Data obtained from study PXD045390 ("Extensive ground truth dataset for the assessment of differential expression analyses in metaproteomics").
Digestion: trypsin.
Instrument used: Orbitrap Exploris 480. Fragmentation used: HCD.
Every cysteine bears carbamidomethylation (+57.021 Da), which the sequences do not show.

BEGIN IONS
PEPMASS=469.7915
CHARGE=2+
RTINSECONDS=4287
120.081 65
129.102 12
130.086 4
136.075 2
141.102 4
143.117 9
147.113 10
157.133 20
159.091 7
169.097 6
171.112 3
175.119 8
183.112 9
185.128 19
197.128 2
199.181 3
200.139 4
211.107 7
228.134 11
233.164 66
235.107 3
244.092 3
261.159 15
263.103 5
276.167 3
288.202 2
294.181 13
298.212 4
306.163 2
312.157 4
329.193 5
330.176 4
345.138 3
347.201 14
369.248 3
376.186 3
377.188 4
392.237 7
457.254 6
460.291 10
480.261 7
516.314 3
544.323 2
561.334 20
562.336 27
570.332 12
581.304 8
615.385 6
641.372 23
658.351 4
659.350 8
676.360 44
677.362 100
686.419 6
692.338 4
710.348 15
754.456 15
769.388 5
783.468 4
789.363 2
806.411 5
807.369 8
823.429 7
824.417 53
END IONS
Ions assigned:
mz,ion
175.119,y(1) +R
329.193,y(3) +GP
457.254,y(4) +Q
570.332,y(5) +L
641.372,y(6) +A
754.456,y(7) +I
185.128,b(2) +AL
298.212,b(3) +I
369.248,b(4) +A
157.133,a(2)
Likeliest peptide: ALIALQGPR - good
Modified residues: none; Formula: C42H75N13O11; Calculated monoisotopic mass: 937.5709 Da; Mass error: -2.6 ppm; Explained intensity: 15%; Bonds covered: 6 of 8; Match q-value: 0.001; Precursor neutral mass: 937.568 Da; Residues the ladder does not order: A1-L2, G7-P8